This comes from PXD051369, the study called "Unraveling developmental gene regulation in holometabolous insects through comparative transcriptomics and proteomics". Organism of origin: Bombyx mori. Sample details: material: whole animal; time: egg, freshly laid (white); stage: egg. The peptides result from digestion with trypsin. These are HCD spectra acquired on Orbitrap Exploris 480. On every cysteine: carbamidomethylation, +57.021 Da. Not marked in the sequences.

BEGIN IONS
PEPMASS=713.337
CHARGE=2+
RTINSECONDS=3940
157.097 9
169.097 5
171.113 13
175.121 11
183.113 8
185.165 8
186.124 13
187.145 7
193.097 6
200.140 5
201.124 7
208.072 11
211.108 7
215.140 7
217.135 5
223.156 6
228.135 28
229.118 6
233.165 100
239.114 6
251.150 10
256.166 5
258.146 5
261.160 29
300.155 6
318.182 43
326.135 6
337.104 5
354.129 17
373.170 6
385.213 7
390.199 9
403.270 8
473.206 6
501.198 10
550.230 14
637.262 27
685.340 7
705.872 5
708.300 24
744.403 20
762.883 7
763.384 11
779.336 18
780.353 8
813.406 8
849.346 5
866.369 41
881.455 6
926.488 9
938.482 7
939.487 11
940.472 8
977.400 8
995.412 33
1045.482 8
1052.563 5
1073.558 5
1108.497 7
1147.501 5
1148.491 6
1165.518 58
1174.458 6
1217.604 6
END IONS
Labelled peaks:
390.199 y(3) +NEK
550.230 y(4) +C
637.262 y(5) +S
708.300 y(6) +A
779.336 y(7) +A
866.369 y(8) +S
995.412 y(9) +E
1108.497 y(10) +L
1165.518 y(11) +G
261.160 b(2) +FI
318.182 b(3) +G
258.146 y(2)-H2O
373.170 y(3)-NH3
849.346 y(8)-NH3
977.400 y(9)-H2O
1147.501 y(11)-H2O
1148.491 y(11)-NH3
233.165 a(2)
171.113 IG internal
300.155 GLE internal
Top hit: FIGLESAASCNEK
Confidence: 99%
Elemental formula: C60H96N16O22S | Share of listed intensity explained: 55% | Cleavages seen: 9 of 12 | Order taken from the database: F1-I2, N11-K13